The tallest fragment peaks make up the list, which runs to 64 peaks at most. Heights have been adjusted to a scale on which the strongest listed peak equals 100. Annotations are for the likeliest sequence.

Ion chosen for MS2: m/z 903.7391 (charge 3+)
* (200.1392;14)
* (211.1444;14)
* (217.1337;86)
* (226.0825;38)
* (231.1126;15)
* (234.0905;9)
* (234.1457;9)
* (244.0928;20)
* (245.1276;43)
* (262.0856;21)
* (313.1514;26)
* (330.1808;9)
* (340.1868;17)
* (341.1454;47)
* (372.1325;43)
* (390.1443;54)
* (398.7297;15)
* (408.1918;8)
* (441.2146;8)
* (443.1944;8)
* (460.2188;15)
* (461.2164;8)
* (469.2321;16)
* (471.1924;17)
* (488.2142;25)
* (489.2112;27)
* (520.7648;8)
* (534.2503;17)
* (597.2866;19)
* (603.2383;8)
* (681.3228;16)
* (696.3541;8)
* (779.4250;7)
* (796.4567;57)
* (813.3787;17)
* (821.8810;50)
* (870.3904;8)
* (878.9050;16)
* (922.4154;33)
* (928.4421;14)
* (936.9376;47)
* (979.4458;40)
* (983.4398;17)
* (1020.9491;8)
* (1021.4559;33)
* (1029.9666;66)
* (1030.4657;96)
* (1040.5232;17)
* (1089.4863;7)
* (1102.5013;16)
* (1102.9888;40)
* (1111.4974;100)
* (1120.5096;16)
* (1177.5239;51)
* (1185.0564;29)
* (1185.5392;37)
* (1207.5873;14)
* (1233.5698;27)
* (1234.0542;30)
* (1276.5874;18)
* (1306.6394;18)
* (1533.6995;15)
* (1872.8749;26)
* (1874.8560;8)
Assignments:
- y6, 796.4567
- y6^2, 398.7297
- y8, 1040.5232
- y8^2, 520.7648
- y13^2, 821.8810
- y14^2, 878.9050
- y15^2, 922.4154
- y16^2, 979.4458
- y17^2, 1029.9666
- y18^2, 1111.4974
- b2, 244.0928
- b3, 341.1454
- b4, 488.2142
- y6-NH3, 779.4250
- y14-NH3^2, 870.3904
- y17-NH3^2, 1021.4559
- y18-H2O^2, 1102.5013
- y18-NH3^2, 1102.9888
- b2-H2O, 226.0825
- b4-NH3, 471.1924
- a3, 313.1514
- a4, 460.2188
- int PF-CO, 217.1337
- int PF, 245.1276
- int PFY, 408.1918
- int PFEND, 603.2383
- y17^2 iso1, 1030.4657
Peptide call: [+42.0106]-SNPFYTNSNPFENDEDNHTIRR (confidence 90%)
Modified residues: acetylation on the N-terminus
Molecular formula: C115H165N35O42
Monoisotopic mass: 2708.1851 Da
Precursor mass error: +3.8 ppm
Matched intensity: 56%
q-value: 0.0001
Observed mass: 2708.195 Da

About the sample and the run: Taxonomy: Dreissena polymorpha. For digestion, trypsin was used. Data were collected on Q Exactive HF.